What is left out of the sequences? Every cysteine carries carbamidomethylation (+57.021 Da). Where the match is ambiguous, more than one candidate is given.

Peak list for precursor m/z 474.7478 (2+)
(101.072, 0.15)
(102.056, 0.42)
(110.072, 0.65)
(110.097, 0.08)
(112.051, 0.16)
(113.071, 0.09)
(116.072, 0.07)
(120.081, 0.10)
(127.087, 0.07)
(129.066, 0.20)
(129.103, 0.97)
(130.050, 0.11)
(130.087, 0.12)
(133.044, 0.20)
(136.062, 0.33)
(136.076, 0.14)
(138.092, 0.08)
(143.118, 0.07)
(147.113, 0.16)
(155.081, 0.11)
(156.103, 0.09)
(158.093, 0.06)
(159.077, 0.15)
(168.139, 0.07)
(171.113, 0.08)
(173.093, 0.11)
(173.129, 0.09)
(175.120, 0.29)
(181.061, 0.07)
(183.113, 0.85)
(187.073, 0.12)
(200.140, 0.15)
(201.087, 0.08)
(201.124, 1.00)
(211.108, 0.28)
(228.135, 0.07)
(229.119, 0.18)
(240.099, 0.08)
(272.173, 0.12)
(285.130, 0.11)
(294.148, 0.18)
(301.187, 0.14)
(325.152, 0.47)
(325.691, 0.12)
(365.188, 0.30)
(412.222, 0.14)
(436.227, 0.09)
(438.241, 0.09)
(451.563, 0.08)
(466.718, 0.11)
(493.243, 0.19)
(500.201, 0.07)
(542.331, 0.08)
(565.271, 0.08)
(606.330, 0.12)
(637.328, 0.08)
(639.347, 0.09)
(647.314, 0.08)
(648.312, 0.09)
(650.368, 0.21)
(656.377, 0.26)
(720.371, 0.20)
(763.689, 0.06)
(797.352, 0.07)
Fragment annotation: y1 +K 147.113, y2 +M(ox) 294.148, y3 +A 365.188, y4 +Q 493.243, y5 +L 606.330, y6 +N 720.371, b2 +EV 229.119, y1-H2O 129.103, y1-NH3 130.087, y3-CH4SO 301.187, y5-CH4SO 542.331, y6-CH4SO 656.377, b2-H2O 211.108, b3-H2O 325.152, b4-H2O 438.241, b6-H2O 637.328, a1 102.056, a2 201.124, imm Q 101.072
Best match: EVNLQAM(ox)K 0.99
Modified residues: oxidation on M7
Molecular formula: C39H69N11O14S
Error: +6.8 ppm
Explained intensity: 46%
Backbone bonds with an ion: 6 of 7
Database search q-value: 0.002
From protein: Myosin-9 (MYH9, P35579)
Neutral mass: 947.481 Da
Peptide ends: one end was not made by the enzyme
Residues whose order the peaks leave open: E1-V2

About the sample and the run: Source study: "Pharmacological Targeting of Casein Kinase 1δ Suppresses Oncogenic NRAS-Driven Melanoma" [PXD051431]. Sample source (organism): Homo sapiens. The study asks how oncogenic NRAS Q61 mutants are stabilised in melanoma and identifies CK1δ and the deubiquitinase USP46 as regulators. Tandem affinity purification coupled to mass spectrometry was used to find interactors of FLAG-S-tagged NRAS Q61R and USP46, compared with an empty vector control, in melanoma cells. Sample conditions: strain: SK-MEL-103; material: cells; treatment: bait: FLAG-S-NRAS Q61R; extract: tandem affinity purification (anti-FLAG then S-protein). Proteins were digested with trypsin. Fragmentation: HCD; instrument: Q Exactive.